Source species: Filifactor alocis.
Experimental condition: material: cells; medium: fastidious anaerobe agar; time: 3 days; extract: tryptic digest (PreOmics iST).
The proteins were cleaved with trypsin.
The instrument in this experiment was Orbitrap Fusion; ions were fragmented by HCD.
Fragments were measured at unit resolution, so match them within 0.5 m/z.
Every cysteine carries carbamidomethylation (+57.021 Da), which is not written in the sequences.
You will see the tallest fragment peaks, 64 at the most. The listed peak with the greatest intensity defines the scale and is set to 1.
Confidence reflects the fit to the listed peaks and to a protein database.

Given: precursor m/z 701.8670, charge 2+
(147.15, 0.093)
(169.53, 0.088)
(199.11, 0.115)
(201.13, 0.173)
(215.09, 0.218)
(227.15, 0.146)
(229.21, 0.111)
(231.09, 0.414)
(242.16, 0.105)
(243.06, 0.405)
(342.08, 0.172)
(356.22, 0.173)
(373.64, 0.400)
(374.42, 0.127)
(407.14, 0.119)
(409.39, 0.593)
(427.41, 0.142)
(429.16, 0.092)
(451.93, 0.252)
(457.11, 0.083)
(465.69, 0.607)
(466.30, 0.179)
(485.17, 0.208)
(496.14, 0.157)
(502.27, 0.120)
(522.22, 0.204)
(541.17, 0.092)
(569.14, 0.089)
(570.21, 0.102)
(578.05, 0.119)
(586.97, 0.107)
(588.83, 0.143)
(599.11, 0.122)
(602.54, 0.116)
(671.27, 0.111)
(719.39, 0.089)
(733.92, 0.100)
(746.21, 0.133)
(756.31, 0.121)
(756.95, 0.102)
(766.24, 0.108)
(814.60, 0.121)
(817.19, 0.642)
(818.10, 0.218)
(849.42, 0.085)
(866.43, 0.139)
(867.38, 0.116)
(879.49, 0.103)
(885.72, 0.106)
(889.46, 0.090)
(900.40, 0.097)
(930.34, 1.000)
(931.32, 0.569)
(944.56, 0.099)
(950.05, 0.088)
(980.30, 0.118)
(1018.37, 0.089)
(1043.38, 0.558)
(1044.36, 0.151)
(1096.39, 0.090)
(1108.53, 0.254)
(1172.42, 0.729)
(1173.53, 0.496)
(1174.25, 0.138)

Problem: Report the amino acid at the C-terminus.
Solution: It is valine (V).

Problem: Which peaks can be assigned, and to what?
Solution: 231.09 (y2), 599.11 (b6), 746.21 (b7), 373.64 (b7++), 817.19 (b8), 409.39 (b8++), 930.34 (b9), 465.69 (b9++), 1043.38 (b10), 1172.42 (b11), 342.08 (y3-H2O), 485.17 (b5-NH3), 818.10 (b8 M+1), 931.32 (b9 M+1), 1044.36 (b10 M+1), 1173.53 (b11 M+1)

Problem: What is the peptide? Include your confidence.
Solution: KGDNSPM(+15.99)AIIELV
How sure: 99%
Could also be: nothing close